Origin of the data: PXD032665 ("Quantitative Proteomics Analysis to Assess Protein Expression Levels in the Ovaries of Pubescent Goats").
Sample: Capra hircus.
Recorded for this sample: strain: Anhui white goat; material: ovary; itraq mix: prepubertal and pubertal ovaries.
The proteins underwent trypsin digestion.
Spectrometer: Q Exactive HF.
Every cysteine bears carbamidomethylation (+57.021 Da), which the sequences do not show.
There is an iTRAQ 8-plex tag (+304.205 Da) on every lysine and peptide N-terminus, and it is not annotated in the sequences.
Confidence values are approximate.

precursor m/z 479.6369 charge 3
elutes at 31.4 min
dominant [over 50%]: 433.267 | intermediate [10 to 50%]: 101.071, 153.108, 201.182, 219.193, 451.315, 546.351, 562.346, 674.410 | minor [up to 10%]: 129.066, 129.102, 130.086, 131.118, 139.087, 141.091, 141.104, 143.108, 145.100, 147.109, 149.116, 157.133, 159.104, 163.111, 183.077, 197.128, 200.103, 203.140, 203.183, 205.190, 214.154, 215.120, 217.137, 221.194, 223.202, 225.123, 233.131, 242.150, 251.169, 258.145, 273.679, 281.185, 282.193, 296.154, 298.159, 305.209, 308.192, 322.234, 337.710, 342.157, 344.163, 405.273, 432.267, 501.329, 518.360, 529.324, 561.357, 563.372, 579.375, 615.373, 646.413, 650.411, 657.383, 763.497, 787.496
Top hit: QIQLAQK
Estimated probability: 99%
Lower-ranked matches: none in contention
Calculated monoisotopic mass: 1435.8972 Da | Mass error: -5.8 ppm | Bonds covered: 6 of 6 | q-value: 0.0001 | Protein: Hepatocyte growth factor-regulated tyrosine kinase substrate (HGS, A0A8C2S6L2) | Taxon: Capra hircus | Observed mass: 1435.889 Da | Order taken from the database: none
Assignments:
| m/z | ion |
|---|---|
| 451.32 | y1 |
| 579.38 | y2 |
| 650.41 | y3 |
| 763.50 | y4 |
| 433.27 | b1 |
| 546.35 | b2 |
| 674.41 | b3 |
| 787.50 | b4 |
| 562.35 | y2-NH3 |
| 529.32 | b2-NH3 |
| 657.38 | b3-NH3 |
| 405.27 | a1 |
| 518.36 | a2 |
| 646.41 | a3 |
| 200.10 | internal-AQ |
| 214.15 | internal-IQ-CO |
| 242.15 | internal-IQ |
| 101.07 | Q immonium |
| 305.21 | cleaved tag |